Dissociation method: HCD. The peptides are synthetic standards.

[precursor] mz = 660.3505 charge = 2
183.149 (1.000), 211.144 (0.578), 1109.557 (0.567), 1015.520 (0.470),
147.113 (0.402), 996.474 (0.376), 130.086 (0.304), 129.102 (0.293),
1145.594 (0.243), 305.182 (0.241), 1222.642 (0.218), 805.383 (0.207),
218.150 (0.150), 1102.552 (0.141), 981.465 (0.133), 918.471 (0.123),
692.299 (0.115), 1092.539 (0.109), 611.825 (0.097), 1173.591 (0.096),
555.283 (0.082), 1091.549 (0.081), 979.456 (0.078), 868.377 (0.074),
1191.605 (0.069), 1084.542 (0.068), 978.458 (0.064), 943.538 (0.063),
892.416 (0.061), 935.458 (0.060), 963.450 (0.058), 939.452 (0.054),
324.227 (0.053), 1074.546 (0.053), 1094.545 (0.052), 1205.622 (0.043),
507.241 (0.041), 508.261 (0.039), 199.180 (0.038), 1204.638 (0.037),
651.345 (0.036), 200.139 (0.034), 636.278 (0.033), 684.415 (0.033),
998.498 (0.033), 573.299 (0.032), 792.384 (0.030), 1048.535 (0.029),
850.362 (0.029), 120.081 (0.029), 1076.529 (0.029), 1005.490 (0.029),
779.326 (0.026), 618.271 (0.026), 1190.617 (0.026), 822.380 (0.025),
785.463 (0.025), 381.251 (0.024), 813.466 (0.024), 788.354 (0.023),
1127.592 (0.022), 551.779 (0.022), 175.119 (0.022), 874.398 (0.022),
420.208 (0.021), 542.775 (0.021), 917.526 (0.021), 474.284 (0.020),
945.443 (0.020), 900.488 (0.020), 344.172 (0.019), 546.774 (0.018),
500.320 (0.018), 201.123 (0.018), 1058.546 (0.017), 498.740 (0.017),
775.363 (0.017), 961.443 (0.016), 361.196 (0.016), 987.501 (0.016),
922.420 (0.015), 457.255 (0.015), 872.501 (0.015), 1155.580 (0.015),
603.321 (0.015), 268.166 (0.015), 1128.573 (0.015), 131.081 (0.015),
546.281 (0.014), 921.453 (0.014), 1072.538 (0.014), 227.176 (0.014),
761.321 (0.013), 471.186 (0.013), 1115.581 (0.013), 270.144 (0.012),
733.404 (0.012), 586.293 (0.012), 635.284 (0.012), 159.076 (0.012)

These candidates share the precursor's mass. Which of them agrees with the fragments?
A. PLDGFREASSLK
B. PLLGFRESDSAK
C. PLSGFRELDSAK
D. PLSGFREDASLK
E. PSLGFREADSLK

Final answer: B, PLLGFRESDSAK. Totals of matched b and y ions: 7 for A, 25 for B, 15 for C, 7 for D and 4 for E.

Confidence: 99%
Peak labels:
mz,ion
120.081,F immonium
129.102,y1-H2O
130.086,y1-NH3
131.081,int. SA-CO
147.113,y1
159.076,int. SA
183.149,a2
199.180,int. LL-CO
200.139,y2-H2O
201.123,y2-NH3
211.144,b2
218.150,y2
227.176,int. LL
305.182,y3
324.227,b3
361.196,int. GFR
381.251,b4
420.208,y4
474.284,int. LGFR
498.740,y9^2
507.241,y5
508.261,b9^2
542.775,b10-H2O^2
546.281,y10-H2O^2
546.774,y10-NH3^2
551.779,b10^2
555.283,y10^2
611.825,y11^2
618.271,y6-H2O
636.278,y6
651.345,prec-H2O^2
684.415,b6
775.363,y7-NH3
785.463,a7
792.384,y7
813.466,b7
872.501,a8
900.488,b8
922.420,y8-NH3
939.452,y8
978.458,y9-H2O
979.456,y9-NH3
996.474,y9
998.498,b9-NH3
1015.520,b9
1084.542,b10-H2O
1091.549,y10-H2O
1092.539,y10-NH3
1102.552,b10
1109.557,y10
1145.594,a11
1155.580,b11-H2O
1173.591,b11
1204.638,y11-H2O
1205.622,y11-NH3
1222.642,y11